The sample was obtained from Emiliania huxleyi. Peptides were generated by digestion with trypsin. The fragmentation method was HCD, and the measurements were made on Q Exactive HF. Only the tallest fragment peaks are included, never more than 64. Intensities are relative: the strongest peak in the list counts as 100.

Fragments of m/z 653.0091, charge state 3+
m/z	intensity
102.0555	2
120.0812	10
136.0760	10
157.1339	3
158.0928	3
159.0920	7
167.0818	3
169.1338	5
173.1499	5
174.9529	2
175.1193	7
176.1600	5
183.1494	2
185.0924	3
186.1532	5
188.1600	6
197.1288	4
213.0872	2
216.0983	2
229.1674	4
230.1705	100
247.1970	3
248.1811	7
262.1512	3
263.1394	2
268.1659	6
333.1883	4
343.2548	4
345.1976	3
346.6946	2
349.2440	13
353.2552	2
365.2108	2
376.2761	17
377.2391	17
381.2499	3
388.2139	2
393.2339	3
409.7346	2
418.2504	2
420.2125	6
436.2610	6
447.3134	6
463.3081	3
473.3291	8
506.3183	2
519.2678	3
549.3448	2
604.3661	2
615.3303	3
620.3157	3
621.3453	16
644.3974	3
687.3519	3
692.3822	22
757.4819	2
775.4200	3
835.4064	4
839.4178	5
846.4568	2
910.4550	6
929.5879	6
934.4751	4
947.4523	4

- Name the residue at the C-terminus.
  Arginine [R].

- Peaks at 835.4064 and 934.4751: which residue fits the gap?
  Gap of 99.0687 observed, consistent with residue mass 99.0684 for valine (V).

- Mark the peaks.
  [(175.12, "y1+ +R"), (262.15, "y2+ +S"), (333.19, "y3+ +A"), (519.27, "y4+ +W"), (620.32, "y5+ +T"), (835.41, "y7+ +SQ"), (934.48, "y8+ +V"), (393.23, "b1+ +[+229.1629]-Y"), (506.32, "b2+ +L"), (621.35, "b3+ +D"), (692.38, "b4+ +A"), (839.42, "b5+ +M[+15.9949]"), (910.46, "b6+ +A"), (158.09, "y1-NH3+"), (775.42, "b5-CH4SO+"), (846.46, "b6-CH4SO+"), (136.08, "immonium Y"), (159.09, "immonium W"), (230.17, "tag ion")]

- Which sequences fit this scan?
  [+229.1629]-YLDAM[+15.9949]AIVSQTWASR - 99%

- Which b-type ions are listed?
  b1, b2, b3, b4, b5 and b6.